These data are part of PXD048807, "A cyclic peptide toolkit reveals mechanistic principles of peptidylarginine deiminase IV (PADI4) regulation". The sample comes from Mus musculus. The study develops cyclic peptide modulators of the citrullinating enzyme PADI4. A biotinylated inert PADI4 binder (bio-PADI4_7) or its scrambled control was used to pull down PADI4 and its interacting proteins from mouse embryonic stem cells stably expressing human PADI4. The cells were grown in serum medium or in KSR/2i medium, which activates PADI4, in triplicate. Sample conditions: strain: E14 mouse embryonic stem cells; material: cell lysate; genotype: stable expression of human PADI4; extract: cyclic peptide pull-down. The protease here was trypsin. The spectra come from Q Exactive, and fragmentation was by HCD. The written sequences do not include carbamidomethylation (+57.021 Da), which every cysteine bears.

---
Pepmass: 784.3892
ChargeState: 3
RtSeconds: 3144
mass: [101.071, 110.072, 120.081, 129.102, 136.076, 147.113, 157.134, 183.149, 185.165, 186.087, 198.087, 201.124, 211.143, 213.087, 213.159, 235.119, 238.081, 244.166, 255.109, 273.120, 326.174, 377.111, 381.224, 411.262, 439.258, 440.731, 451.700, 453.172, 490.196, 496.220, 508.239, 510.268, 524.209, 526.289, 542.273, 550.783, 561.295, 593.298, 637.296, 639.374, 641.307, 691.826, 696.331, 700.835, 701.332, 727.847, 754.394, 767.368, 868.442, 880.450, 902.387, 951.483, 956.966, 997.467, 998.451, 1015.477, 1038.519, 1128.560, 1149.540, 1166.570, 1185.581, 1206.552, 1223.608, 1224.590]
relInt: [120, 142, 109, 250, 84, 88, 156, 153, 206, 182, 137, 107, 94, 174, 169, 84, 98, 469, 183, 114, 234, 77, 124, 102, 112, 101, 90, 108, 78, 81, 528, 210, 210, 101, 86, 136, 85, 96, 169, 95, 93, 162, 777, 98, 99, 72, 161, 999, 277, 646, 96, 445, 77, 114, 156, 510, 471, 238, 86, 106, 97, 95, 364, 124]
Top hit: LPDLSLDNM(ox)IGQSAIAGEEHPK
Estimated confidence: 0.80
Not ruled out: PLDLSLDNM(ox)IGQSAIAGEEHPK, probability 0.15
Neutral mass: 2350.146 Da
Marked peaks (top candidate): 101.071: imm Q | 110.072: imm H | 129.102: y1-18 | 147.113: y1 | 183.149: a2 | 186.087: GQ internal | 201.124: LS internal | 211.143: b2 | 213.087: PD internal | 235.119: HP internal | 244.166: y2 | 255.109: GQS-18 internal | 273.120: GQS internal | 326.174: b3 | 377.111: DNM(ox) internal | 381.224: y3 | 411.262: a4 | 439.258: b4 | 440.731: y8^2 | 453.172: GEEH internal | 490.196: LDNM(ox) internal | 510.268: y4 | 526.289: b5 | 639.374: b6 | 696.331: y6 | 754.394: b7 | 767.368: y7 | 868.442: b8 | 880.450: y8 | 951.483: y9 | 956.966: y18^2 | 997.467: b9-18 | 998.451: b9-17 | 1015.477: b9 | 1038.519: y10 | 1128.560: b10 | 1149.540: y11-17 | 1166.570: y11 | 1185.581: b11 | 1206.552: y12-17 | 1223.608: y12